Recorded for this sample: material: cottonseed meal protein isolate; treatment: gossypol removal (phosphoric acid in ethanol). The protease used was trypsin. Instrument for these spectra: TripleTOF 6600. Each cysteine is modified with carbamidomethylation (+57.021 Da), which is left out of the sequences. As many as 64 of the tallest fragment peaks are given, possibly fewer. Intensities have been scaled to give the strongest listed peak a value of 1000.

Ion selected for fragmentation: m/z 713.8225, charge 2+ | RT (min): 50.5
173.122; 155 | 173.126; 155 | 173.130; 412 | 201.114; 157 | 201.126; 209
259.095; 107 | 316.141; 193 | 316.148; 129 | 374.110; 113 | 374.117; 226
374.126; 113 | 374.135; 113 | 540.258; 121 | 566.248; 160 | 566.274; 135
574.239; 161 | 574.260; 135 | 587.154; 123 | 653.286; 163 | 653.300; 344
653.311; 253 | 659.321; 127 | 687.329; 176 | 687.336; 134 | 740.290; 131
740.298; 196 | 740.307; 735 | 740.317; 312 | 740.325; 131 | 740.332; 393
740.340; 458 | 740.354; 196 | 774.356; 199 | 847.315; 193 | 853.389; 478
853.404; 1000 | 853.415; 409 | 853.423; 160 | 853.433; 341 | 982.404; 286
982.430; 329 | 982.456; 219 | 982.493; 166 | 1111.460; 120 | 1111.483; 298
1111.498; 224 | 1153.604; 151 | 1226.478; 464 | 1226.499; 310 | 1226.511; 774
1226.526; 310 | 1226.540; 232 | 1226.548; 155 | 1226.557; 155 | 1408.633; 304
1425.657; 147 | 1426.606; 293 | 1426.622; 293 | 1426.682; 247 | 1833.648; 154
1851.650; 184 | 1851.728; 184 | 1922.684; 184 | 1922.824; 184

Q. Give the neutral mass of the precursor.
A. Mass (neutral) 1425.630 Da, computed as (m/z − 1.00728) × 2.

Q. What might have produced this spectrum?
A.
1. SLDEELSSDFER (prob. 99%)

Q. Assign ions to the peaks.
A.
ion	m/z
a2	173.130
b2	201.126
b3	316.148
int DEE	374.117
y4	566.248
b5	574.239
y5	653.286
a6	659.321
b6	687.329
y6	740.317
b7	774.356
y7	853.404
y8	982.456
y9	1111.483
y10	1226.511
prec	1426.622

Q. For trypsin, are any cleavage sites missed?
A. No, none.

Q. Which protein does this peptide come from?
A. Annexin (Anx1, Q69DC2), residues 64 to 75; it is shared, with other genes numbering 1.

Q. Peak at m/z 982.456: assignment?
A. The m/z 982.456 peak is y8, meaning the last 8 residues (ELSSDFER), charge 1+.

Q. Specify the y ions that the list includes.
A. y4, y5, y6, y7, y8, y9 and y10.